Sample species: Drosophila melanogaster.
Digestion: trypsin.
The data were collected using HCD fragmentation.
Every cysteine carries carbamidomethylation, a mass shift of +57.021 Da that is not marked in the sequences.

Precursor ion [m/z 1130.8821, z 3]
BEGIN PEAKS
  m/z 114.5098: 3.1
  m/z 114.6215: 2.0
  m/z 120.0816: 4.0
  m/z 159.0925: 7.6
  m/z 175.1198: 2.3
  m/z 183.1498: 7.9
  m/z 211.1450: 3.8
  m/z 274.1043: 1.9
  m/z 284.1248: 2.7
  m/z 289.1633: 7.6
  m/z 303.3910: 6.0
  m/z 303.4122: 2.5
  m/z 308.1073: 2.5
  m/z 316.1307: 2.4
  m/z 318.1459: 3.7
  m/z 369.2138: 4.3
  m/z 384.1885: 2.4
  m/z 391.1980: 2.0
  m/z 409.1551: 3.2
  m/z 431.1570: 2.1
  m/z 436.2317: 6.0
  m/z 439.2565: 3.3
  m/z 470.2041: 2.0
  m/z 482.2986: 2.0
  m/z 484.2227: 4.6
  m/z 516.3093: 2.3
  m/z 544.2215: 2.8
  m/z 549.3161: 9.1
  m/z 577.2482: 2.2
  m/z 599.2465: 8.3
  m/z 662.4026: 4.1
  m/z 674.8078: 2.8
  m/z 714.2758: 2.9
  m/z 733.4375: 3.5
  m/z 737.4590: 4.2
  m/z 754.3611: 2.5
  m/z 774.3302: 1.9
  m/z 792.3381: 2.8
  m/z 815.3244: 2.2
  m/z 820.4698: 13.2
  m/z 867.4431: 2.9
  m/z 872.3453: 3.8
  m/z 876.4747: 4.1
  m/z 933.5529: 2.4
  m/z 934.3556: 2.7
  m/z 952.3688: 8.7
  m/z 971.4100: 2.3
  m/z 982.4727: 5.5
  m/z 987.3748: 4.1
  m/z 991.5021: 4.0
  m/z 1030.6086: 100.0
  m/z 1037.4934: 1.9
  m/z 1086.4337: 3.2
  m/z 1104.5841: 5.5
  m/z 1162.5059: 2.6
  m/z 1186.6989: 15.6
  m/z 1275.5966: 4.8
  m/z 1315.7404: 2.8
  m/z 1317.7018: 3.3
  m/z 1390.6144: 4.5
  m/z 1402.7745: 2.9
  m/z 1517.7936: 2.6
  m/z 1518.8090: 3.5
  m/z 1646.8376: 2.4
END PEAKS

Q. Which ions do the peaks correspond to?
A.
1030.6086  y10+
1186.6989  y12+
820.4698  y8+
549.3161  y5+
952.3688  b8+
599.2465  int(PAWED)
183.1498  int(PI-CO)
289.1633  y3+
159.0925  imm. W
436.2317  y4+
1275.5966  b11+
484.2227  int(PAWE)
1390.6144  b12+
369.2138  int(PISA)
662.4026  y6+
120.0816  imm. F
211.1450  int(PI)
733.4375  y7+
1518.8090  y15+ isotope
439.2565  int(PIID)
409.1551  b3+
1402.7745  y14+
544.2215  int(PASQC)
792.3381  b7+
1315.7404  y13+
284.1248  int(DPA)
934.3556  b8-H2O+
1517.7936  y15+
1162.5059  b10+
308.1073  b2+
384.1885  int(PASQ)
316.1307  int(WE)
933.5529  y9+
1646.8376  y16+
175.1198  y1+
577.2482  b5+
431.1570  int(WED)
470.2041  int(DPAW)
482.2986  int(PISAI)
774.3302  b7-H2O+
274.1043  int(SEG)

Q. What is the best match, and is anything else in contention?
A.
- FCTPASQCPIIDPAWEDSEGVPISAILFGGR, near certain